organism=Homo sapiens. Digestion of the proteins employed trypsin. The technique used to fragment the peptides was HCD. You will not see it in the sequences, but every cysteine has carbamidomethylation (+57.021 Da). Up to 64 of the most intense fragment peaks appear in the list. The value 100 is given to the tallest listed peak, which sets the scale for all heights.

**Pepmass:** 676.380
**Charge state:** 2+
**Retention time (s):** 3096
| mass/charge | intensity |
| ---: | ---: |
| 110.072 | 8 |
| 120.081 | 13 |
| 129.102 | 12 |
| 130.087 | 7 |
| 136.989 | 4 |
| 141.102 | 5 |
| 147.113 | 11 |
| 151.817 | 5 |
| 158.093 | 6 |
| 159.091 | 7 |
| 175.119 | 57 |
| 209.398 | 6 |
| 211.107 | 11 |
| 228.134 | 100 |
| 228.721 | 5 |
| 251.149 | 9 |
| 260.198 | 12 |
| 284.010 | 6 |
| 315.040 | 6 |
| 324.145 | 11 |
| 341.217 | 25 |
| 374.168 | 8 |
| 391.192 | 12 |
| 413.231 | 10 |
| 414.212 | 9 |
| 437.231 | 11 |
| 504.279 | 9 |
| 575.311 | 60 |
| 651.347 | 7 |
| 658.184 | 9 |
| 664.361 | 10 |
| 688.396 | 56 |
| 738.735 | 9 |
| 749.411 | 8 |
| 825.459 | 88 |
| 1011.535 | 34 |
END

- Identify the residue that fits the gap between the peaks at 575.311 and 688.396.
  The residue mass of leucine or isoleucine (L/I) is 113.084, which matches the gap of 113.085.

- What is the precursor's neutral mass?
  M = (m/z − 1.00728) × 2 = 1350.745 Da.

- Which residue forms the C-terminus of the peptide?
  R, arginine.

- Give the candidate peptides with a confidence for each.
  INLWHLAITDR
Match probability: 99%

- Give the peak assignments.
  b2 228.13
y7 825.46
y5 575.31
y1 175.12
y6 688.40
y8 1011.54
b3 341.22
y3 391.19
internal-LWH 437.23
internal-WH 324.15
b2-NH3 211.11
b5 664.36
y7^2+ 413.23
internal-HL 251.15
y4 504.28
internal-NLW 414.21
imm. H 110.07
y3-NH3 374.17
imm. W 159.09
y1-NH3 158.09

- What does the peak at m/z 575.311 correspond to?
  m/z 575.311 is labelled y5, which refers to the last 5 residues (AITDR), charge 1+.

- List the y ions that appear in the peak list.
  y1, y3, y4, y5, y6, y7 and y8.